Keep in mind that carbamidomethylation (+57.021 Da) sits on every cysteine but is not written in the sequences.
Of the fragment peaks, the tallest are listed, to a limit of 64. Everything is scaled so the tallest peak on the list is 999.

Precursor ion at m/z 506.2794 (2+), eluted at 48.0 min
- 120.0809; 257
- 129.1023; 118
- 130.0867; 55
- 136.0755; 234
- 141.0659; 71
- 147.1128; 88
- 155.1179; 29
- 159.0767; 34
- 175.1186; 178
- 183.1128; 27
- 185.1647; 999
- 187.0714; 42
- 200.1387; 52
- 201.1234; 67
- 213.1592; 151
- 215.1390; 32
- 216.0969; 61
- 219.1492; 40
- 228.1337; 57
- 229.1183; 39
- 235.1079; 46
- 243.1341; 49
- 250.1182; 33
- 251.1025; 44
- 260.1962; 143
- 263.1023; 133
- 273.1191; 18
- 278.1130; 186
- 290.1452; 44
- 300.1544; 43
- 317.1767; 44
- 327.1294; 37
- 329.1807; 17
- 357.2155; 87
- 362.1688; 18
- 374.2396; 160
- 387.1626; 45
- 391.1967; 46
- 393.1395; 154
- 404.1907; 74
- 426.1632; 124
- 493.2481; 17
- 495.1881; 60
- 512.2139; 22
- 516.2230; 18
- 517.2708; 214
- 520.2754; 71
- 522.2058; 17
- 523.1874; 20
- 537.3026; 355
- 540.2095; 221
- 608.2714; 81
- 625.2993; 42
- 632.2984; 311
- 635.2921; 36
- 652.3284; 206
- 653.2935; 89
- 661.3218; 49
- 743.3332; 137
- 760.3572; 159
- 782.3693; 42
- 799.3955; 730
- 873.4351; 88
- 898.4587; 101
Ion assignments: 147.1128 [y1 +K]; 260.1962 [y2 +L]; 374.2396 [y3 +N]; 537.3026 [y4 +Y]; 652.3284 [y5 +D]; 799.3955 [y6 +F]; 898.4587 [y7 +V]; 213.1592 [b2 +LV]; 129.1023 [y1-H2O]; 130.0867 [y1-NH3]; 357.2155 [y3-NH3]; 520.2754 [y4-NH3]; 782.3693 [y6-NH3]; 391.1967 [y6-H2O++]; 185.1647 [a2]; 200.1387 [internal NL-CO]; 228.1337 [internal NL]; 235.1079 [internal FD-CO]; 250.1182 [internal YN-CO]; 263.1023 [internal FD]; 278.1130 [internal YN]; 362.1688 [internal VFD]; 393.1395 [internal DYN]; 426.1632 [internal FDY]; 540.2095 [internal FDYN]; 120.0809 [imm F]; 136.0755 [imm Y]
Rank 1: LVFDYNLK
Confidence: 99%
Monoisotopic mass: 1010.5437 Da
Precursor error: +0.6 ppm
Share of listed intensity explained: 67%
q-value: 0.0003
Observed mass: 1010.544 Da

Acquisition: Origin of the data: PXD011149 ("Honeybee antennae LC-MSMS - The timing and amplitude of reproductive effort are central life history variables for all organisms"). Species sampled: Apis mellifera. Peptides were generated by digestion with trypsin. Data acquired on Q Exactive.